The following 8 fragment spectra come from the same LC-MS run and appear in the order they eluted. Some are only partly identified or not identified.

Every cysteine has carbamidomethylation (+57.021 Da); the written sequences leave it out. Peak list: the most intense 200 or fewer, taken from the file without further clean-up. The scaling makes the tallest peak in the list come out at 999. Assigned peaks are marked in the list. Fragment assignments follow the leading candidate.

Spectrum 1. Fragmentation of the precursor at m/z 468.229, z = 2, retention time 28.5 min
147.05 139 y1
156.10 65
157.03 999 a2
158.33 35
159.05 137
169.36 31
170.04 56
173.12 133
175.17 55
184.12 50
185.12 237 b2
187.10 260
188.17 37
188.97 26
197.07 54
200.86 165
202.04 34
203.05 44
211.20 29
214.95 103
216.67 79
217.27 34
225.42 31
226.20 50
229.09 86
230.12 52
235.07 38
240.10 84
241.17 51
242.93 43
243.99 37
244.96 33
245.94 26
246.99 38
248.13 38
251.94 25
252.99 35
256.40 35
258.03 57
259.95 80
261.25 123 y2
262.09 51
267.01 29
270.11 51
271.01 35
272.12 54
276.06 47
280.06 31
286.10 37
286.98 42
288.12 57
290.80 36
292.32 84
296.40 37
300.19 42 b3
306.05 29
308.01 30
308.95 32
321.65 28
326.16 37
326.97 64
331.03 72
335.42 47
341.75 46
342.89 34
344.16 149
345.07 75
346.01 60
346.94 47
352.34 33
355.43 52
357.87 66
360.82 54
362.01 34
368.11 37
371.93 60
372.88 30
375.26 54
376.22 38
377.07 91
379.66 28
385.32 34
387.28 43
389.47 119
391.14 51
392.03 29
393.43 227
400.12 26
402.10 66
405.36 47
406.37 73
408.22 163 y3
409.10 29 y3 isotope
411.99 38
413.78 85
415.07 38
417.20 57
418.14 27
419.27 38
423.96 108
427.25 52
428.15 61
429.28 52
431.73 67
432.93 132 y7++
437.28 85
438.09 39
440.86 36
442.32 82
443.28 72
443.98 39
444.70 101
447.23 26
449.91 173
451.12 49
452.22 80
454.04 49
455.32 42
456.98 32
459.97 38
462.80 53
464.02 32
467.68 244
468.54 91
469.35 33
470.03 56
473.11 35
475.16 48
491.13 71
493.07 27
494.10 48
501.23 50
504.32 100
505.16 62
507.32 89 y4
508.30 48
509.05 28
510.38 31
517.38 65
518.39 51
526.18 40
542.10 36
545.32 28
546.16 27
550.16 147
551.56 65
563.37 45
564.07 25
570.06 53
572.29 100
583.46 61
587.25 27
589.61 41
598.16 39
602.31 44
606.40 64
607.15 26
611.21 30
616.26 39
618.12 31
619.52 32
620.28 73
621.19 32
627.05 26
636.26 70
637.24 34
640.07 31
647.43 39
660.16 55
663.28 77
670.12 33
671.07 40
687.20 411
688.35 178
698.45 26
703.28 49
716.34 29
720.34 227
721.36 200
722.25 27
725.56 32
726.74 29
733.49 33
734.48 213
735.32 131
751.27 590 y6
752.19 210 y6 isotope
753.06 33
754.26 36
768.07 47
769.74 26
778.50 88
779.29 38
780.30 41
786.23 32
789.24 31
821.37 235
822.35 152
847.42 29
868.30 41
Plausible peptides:
1. AIDEVM[+15.9949]NK (99%)
Mods: oxidation on M6
Molecular formula: C38H66N10O15S
Neutral mass: 934.443 Da
Order taken from the database: none

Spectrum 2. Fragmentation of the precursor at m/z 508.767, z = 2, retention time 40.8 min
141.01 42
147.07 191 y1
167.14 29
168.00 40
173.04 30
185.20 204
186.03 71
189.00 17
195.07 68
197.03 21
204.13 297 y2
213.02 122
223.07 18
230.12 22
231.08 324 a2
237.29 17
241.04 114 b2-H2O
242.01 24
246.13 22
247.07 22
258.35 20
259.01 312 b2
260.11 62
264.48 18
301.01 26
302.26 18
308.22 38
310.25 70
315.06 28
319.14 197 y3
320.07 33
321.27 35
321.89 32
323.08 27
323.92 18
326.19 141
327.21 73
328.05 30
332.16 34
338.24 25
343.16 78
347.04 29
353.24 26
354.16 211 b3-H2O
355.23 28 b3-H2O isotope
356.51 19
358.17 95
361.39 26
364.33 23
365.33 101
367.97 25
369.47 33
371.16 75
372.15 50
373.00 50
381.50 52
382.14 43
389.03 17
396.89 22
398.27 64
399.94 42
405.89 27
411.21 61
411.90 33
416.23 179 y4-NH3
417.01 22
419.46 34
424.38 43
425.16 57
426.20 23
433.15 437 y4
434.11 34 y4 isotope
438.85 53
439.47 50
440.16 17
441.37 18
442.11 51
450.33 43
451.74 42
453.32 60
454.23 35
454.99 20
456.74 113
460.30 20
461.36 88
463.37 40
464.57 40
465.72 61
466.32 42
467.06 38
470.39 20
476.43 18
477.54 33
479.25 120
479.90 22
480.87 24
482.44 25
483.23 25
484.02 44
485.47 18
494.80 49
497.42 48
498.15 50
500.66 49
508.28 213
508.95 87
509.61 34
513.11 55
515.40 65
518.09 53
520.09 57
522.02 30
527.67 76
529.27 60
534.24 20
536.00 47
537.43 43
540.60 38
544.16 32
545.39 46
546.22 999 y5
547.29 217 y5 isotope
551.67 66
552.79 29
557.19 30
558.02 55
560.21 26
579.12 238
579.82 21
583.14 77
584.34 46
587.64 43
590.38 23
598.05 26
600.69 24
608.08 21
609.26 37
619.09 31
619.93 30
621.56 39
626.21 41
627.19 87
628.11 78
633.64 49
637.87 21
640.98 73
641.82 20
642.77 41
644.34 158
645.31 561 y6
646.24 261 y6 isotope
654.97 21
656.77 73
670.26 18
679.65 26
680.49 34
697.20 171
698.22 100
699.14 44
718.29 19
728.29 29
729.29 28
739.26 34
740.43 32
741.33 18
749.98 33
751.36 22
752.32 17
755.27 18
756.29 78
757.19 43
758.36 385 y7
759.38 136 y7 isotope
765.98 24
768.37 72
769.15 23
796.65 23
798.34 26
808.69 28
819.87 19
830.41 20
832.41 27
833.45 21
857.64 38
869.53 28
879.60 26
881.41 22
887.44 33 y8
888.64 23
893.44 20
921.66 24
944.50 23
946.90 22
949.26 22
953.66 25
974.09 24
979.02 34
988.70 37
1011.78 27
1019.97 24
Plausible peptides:
1. EEIVLNDGK (99%)
Mods: none
Molecular formula: C43H73N11O17
Neutral mass: 1015.519 Da
Order taken from the database: none

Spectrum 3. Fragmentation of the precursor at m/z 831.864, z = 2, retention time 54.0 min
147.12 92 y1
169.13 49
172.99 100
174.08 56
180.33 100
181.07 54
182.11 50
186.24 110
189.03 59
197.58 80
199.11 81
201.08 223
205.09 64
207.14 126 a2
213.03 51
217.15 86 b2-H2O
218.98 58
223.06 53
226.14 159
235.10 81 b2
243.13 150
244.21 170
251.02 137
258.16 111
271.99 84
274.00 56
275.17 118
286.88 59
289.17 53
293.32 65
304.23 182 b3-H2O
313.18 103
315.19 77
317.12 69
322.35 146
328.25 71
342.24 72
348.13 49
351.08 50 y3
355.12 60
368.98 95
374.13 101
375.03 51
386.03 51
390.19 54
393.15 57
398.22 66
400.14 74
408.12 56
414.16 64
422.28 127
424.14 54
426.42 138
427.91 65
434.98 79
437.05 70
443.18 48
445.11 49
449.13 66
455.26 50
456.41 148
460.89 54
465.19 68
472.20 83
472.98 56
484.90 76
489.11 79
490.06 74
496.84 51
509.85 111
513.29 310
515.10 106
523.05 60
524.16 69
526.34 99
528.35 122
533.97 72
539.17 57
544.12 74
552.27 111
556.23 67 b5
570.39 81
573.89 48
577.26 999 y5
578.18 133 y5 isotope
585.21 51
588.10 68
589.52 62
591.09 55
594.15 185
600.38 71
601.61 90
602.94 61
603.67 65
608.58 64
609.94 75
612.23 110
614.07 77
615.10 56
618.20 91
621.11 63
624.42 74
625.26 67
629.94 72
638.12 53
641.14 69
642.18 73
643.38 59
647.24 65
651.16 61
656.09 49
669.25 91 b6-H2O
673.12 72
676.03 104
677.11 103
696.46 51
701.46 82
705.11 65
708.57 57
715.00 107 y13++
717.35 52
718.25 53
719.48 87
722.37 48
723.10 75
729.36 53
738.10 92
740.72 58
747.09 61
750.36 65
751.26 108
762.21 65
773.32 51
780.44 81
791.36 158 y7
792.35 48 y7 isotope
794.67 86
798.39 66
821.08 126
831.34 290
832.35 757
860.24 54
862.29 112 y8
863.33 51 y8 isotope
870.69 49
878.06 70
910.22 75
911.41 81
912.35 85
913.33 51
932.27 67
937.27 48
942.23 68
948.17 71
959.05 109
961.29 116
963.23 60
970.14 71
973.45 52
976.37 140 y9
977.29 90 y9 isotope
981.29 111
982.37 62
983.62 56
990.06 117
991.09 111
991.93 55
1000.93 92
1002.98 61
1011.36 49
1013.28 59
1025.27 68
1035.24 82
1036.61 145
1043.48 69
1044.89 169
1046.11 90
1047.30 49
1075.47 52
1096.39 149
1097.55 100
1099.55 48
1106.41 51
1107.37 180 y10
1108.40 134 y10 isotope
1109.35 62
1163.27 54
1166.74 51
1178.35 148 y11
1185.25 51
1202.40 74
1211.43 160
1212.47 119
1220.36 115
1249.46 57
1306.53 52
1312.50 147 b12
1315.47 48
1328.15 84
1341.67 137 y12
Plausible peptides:
1. AYSYAMNADVPEM[+15.9949]GK (99%)
Mods: oxidation on M13
Molecular formula: C71H107N17O25S2
Neutral mass: 1661.713 Da
Order taken from the database: A1-Y2, D9-V10, P11-E12, M13-G14

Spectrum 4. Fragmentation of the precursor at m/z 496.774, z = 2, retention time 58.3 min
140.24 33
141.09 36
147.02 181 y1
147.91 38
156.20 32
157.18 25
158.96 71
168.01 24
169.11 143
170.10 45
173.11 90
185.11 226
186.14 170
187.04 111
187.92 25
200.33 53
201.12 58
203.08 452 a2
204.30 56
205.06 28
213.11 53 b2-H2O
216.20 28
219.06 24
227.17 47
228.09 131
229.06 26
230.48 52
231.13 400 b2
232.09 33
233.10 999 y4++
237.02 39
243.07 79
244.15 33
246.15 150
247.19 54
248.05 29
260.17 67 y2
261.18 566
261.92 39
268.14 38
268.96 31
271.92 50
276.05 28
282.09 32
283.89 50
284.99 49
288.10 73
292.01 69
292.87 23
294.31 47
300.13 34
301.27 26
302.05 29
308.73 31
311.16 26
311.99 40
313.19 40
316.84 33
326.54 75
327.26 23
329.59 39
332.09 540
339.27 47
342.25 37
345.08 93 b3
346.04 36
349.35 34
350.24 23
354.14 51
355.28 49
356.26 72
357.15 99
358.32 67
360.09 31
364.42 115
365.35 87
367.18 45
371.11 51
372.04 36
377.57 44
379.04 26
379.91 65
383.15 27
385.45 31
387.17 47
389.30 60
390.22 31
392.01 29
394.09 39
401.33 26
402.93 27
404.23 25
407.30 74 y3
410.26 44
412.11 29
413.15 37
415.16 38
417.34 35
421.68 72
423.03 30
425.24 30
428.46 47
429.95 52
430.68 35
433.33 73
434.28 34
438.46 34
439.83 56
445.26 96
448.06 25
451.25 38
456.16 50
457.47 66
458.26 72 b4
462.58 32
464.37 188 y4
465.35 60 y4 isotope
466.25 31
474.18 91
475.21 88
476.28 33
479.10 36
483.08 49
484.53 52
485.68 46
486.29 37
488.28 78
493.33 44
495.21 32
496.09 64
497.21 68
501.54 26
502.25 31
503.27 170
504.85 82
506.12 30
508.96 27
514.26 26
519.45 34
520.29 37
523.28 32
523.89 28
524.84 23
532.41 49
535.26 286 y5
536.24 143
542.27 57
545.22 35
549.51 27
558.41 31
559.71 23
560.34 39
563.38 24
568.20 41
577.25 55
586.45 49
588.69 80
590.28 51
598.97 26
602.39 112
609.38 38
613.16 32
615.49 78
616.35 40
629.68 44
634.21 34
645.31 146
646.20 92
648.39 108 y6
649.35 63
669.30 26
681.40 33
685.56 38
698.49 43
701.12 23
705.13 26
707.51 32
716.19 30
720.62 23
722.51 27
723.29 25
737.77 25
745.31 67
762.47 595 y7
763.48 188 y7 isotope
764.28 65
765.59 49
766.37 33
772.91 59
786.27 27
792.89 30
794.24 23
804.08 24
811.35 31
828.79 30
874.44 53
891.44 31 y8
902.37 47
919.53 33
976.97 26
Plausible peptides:
1. TENIAGFIK (80%)
2. TEIIELM[+15.9949]K (20%)
Another sequence also explains some of the peaks.
Neutral mass: 991.533 Da

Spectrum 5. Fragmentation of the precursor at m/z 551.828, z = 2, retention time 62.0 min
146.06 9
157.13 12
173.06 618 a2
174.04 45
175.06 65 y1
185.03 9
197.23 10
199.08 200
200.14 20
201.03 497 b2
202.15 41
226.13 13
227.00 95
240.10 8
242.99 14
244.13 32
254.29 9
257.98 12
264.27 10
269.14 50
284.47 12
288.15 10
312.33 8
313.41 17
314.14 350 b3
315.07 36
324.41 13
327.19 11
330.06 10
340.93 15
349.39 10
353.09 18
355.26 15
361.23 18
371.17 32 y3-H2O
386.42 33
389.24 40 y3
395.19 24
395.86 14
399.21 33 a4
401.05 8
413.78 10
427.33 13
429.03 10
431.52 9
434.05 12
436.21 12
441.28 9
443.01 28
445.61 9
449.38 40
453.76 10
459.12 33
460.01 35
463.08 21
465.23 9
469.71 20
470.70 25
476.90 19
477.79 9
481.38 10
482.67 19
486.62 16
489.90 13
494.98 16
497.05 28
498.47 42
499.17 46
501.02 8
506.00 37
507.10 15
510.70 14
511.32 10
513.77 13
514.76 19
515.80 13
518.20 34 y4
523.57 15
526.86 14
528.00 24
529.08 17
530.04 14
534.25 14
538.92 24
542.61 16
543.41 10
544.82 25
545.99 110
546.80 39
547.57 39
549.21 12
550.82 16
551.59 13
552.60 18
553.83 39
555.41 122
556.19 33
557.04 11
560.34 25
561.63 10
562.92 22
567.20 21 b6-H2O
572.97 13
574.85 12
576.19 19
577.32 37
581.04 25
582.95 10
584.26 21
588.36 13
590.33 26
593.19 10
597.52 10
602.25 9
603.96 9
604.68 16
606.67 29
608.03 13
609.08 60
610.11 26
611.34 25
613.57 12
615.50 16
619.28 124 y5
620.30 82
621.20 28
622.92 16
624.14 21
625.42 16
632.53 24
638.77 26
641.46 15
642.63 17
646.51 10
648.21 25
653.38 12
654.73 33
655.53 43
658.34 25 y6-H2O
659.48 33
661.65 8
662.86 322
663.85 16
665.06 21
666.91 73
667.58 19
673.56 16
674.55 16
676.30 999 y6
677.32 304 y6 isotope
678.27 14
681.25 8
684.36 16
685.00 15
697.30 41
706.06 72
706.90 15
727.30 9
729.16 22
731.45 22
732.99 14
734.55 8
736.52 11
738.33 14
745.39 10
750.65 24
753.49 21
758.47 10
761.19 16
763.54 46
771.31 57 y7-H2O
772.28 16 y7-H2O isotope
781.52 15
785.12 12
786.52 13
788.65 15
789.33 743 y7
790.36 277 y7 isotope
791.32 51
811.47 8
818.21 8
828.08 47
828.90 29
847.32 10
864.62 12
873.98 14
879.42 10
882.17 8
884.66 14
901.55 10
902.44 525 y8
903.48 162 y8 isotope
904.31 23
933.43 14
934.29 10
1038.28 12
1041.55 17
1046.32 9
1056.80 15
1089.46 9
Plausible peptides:
1. SIIIGTETLR (99%)
Mods: none
Molecular formula: C48H87N13O16
Neutral mass: 1101.641 Da
Order taken from the database: S1-I2, T8-L9

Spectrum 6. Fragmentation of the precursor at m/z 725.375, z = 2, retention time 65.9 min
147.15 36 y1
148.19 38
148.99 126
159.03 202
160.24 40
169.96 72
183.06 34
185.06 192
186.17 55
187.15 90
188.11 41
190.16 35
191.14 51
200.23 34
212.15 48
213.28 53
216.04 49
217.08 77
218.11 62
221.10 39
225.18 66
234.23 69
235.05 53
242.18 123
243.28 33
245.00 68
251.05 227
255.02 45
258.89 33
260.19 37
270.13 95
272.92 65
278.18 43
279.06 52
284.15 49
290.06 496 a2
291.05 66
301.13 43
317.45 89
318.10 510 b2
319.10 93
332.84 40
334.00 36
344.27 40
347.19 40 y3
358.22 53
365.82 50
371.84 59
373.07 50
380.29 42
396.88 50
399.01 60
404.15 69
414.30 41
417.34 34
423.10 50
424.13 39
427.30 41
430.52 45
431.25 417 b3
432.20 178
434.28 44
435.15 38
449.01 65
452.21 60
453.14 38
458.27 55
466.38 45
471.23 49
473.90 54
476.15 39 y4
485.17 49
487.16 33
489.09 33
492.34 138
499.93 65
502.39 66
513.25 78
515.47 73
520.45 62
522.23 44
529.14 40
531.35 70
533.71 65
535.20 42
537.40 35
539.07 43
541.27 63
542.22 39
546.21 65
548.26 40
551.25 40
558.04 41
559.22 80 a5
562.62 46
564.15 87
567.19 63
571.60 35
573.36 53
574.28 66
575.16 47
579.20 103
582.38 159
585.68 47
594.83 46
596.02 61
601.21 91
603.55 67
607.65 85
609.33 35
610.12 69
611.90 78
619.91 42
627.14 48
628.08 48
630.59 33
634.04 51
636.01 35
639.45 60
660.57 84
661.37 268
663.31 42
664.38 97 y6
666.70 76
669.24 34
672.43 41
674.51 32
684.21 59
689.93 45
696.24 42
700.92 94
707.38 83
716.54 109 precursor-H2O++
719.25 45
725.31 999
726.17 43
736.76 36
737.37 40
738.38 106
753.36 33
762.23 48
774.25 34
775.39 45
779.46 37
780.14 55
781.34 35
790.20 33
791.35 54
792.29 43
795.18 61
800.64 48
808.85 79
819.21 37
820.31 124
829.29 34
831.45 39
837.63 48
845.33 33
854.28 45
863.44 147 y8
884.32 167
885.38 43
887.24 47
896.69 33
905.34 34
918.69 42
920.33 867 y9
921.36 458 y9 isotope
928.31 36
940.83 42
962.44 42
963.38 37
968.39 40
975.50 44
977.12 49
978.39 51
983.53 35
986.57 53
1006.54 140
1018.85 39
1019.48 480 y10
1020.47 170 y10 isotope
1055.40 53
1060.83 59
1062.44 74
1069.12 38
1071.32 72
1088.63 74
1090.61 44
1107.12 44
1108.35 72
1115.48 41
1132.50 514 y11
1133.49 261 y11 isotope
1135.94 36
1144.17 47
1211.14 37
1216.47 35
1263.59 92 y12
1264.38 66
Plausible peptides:
1. WMLVGAQTSETVK (99%)
Mods: none
Molecular formula: C64H104N16O20S
Neutral mass: 1448.735 Da
Order taken from the database: A6-Q7, T8-S9, T11-V12

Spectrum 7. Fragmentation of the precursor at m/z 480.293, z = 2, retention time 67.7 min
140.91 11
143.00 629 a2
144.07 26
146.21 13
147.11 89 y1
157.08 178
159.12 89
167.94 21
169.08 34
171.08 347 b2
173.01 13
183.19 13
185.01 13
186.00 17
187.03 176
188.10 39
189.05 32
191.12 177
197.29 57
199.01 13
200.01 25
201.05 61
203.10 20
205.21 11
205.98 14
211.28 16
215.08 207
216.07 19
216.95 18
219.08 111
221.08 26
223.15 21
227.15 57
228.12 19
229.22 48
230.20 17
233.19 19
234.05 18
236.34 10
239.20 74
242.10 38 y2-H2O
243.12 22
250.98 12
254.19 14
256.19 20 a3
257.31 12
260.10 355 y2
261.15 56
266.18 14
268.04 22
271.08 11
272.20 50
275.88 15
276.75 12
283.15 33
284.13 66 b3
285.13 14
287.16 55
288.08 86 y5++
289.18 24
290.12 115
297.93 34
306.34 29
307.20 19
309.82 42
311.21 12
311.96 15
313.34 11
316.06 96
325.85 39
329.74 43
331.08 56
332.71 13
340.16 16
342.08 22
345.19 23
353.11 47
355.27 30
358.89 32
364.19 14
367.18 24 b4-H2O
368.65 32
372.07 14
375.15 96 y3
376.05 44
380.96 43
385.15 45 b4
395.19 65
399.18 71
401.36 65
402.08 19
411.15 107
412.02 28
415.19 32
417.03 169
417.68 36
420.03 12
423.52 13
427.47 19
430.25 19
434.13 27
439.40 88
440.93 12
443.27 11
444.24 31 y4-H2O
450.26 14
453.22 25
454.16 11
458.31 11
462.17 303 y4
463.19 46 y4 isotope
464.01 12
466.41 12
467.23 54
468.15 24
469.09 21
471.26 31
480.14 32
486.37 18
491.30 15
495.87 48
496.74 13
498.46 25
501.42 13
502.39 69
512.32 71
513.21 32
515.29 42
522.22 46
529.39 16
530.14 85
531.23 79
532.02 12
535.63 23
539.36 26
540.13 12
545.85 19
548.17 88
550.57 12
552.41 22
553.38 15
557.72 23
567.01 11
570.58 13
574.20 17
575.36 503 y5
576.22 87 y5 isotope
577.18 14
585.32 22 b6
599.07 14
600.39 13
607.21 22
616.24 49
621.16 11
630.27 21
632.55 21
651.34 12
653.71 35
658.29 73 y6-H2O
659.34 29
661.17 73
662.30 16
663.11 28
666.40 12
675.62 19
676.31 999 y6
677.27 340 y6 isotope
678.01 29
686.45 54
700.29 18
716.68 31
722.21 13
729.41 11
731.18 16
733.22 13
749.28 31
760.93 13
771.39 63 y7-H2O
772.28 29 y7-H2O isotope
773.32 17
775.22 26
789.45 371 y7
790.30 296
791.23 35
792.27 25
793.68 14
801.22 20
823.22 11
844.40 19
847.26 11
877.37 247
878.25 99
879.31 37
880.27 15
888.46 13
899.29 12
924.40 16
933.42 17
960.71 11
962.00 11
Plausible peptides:
1. GLITISDLK (99%)
Mods: none
Molecular formula: C43H78N10O14
Neutral mass: 958.571 Da
Order taken from the database: G1-L2

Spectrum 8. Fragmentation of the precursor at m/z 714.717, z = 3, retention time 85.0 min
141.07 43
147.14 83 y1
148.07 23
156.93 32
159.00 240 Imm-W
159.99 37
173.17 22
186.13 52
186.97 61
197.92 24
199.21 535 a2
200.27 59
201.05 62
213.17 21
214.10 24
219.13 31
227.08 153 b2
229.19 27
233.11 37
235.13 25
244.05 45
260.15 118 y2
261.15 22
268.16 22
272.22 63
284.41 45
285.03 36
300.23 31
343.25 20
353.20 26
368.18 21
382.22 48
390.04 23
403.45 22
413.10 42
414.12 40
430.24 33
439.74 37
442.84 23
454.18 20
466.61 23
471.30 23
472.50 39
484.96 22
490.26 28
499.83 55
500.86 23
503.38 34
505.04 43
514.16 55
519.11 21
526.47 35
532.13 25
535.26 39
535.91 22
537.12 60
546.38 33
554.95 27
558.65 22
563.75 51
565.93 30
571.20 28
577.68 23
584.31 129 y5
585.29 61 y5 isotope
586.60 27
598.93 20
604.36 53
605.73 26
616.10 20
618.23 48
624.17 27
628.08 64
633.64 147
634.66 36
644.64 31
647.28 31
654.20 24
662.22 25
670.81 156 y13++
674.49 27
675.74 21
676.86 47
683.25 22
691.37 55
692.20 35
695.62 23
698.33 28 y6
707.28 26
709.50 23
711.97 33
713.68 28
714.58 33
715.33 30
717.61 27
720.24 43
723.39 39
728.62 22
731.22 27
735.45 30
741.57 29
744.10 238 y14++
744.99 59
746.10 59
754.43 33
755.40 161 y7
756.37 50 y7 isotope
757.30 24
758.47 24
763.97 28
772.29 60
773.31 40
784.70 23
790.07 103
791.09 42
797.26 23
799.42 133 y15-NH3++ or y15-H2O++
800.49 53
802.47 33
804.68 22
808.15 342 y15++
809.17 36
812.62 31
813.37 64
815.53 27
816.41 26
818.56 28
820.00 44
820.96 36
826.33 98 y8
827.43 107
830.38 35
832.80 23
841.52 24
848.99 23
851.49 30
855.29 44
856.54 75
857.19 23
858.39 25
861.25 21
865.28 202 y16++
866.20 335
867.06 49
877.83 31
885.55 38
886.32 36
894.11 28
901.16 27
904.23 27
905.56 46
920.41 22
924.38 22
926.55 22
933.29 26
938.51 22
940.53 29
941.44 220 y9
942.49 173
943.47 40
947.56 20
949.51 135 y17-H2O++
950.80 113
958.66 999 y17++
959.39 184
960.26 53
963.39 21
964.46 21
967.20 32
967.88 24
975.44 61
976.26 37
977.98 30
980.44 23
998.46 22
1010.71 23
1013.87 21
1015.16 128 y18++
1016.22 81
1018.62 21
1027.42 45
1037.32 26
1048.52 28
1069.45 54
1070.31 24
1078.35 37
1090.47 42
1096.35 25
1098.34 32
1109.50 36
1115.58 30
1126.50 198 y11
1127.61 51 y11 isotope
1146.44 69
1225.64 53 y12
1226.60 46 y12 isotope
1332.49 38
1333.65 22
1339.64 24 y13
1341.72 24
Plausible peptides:
1. LLWDQFNVGKDAGNPNILK (99%)
Mods: none
Molecular formula: C98H152N26O28
Neutral mass: 2141.129 Da
Order taken from the database: G9-K10, P15-I17

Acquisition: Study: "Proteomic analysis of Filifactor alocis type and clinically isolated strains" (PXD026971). Sampled organism(s): Filifactor alocis. The study compares the whole proteomes of a Filifactor alocis reference strain and nine clinical oral isolates by label-free quantification, in triplicate cultures per strain. Strains carrying the RTX toxin gene ftxA are compared with strains lacking it. Sample details: material: cells; medium: fastidious anaerobe agar; time: 3 days; extract: tryptic digest (PreOmics iST). The digest was prepared with trypsin. MS instrument: Orbitrap Fusion | fragmentation: HCD. Expect fragment mass errors of up to 0.5 m/z.